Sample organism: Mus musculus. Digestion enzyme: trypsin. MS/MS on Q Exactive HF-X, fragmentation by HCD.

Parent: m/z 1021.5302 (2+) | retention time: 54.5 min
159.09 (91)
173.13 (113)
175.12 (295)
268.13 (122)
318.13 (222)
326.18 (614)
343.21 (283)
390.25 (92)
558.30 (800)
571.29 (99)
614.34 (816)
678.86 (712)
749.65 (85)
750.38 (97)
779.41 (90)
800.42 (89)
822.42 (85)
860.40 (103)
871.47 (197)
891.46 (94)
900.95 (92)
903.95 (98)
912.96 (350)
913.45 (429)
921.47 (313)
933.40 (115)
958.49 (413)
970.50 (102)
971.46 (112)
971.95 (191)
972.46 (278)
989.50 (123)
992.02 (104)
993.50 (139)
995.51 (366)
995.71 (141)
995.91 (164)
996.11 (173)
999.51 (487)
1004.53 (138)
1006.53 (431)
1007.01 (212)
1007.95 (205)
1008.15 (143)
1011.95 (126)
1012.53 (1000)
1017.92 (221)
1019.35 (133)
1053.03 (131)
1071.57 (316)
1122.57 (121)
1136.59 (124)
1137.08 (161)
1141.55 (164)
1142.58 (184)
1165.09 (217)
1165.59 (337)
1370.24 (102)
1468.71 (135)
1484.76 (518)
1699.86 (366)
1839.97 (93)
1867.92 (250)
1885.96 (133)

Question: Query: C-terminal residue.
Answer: R, that is, arginine.

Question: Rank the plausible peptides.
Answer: SLPTSAEERISALESQPAR
Match confidence: 99%
Next best: none close

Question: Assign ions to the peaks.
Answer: 173.13 (a_2); 175.12 (y_1); 326.18 (y_3-17); 343.21 (y_3); 558.30 (y_5); 614.34 (y_11^2); 678.86 (y_12^2); 800.42 (y_7); 822.42 (y_15^2); 871.47 (y_8); 912.96 (y_17-17^2); 913.45 (y_17-17^2 iso1); 921.47 (y_17^2); 958.49 (y_9); 971.46 (b_9); 1012.53 (p-18^2); 1071.57 (y_10); 1484.76 (b_14); 1699.86 (b_16); 1867.92 (b_18)

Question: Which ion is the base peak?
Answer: m/z 1012.53 is assigned as p-18^2, that is, the whole peptide after loss of water.

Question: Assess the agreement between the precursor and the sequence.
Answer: A theoretical m/z of 1021.5293 puts the error at +0.9 ppm.

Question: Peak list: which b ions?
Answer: b9, b14, b16 and b18.

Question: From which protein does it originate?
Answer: Protein PRRC2C (Prrc2c, Q3TLH4), residues 878 to 896.